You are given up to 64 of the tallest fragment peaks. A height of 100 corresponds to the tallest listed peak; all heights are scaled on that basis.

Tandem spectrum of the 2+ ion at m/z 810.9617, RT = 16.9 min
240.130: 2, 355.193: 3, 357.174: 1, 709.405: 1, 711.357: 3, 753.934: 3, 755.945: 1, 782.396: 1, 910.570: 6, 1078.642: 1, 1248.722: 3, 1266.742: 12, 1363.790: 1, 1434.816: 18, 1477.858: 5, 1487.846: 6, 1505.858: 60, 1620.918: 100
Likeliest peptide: KLGKPTTLAPSTAPAAP [probable, 90%]
Formula: C73H125N19O22
Precursor error: -9.7 ppm
Backbone bonds with an ion: 6 of 16
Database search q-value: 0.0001
Species: Periconia digitata
Neutral mass: 1619.909 Da
Cleavage: one end was not made by the enzyme
Residues whose order the peaks leave open: K1-L8, P10-A13
Assignments:
  240.13 y3-H2O
  355.19 y4
  357.17 internal-APST
  709.41 b15-NH3(2+)
  711.36 y8
  782.40 y9
  910.57 b9
  1248.72 b13-H2O
  1266.74 b13
  1363.79 b14
  1434.82 b15
  1477.86 a16
  1487.85 b16-H2O
  1505.86 b16
  1620.92 p

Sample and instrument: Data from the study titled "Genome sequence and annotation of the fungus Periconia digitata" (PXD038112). In terms of species, the sample is from Periconia digitata. Sample details: strain: Y3 (CNCM I-4278); material: mycelium. The protease used was trypsin. Spectra were acquired on timsTOF Pro.